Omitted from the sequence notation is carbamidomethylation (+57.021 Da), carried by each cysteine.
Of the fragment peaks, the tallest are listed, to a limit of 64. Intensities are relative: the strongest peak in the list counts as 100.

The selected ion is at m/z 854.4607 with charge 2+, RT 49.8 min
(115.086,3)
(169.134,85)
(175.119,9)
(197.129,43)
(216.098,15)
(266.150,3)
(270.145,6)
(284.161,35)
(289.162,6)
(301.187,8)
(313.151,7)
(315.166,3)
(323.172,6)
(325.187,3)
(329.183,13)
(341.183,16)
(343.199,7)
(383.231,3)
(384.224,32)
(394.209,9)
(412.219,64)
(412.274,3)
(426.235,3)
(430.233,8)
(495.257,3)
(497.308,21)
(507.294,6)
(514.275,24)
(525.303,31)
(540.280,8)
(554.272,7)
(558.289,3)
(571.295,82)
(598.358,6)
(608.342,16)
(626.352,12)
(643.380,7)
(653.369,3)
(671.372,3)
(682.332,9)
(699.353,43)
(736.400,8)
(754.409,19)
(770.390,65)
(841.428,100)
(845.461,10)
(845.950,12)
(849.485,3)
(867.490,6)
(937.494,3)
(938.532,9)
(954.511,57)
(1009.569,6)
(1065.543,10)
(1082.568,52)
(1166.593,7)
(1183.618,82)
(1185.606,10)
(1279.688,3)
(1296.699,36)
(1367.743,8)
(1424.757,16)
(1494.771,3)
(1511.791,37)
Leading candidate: PVSGALTQLAAQGPQNR
Match confidence: 0.99
Mods: none
Elemental formula: C72H122N24O24
Error: +0.3 ppm
Explained intensity: 94%
Cleavages seen: 14 of 16
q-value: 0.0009
Order not shown by the fragments: P1-V2, P14-Q15
Peak annotations: y(1) 175.119, y(2) 289.162, y(4) 514.275, y(5) 571.295, y(6) 699.353, y(7) 770.390, y(8) 841.428, y(9) 954.511, y(10) 1082.568, y(11) 1183.618, y(12) 1296.699, y(13) 1367.743, y(14) 1424.757, y(15) 1511.791, b(2) 197.129, b(3) 284.161, b(4) 341.183, b(5) 412.219, b(6) 525.303, b(7) 626.352, b(8) 754.409, b(9) 867.490, b(10) 938.532, b(11) 1009.569, y(5)-NH3 554.272, y(6)-NH3 682.332, y(9)-NH3 937.494, y(10)-NH3 1065.543, y(11)-NH3 1166.593, y(15)-NH3 1494.771, b(3)-H2O 266.150, b(4)-H2O 323.172, b(5)-H2O 394.209, b(6)-H2O 507.294, b(7)-H2O 608.342, b(8)-H2O 736.400, b(9)-H2O 849.485, a(2) 169.134, a(5) 384.224, a(6) 497.308, a(7) 598.358, prec-H2O^2 845.461, prec-NH3^2 845.950, int. SGA 216.098, int. VSGA 315.166, int. LTQ-H2O 325.187, int. SGAL 329.183, int. LTQ 343.199

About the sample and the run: Sample conditions: organism: Medusavirus; material: purified virus particles; extract: whole virion proteins, tryptic digest; genome: AP018495. Proteolysis was carried out with trypsin. The spectra were recorded on Q Exactive Plus.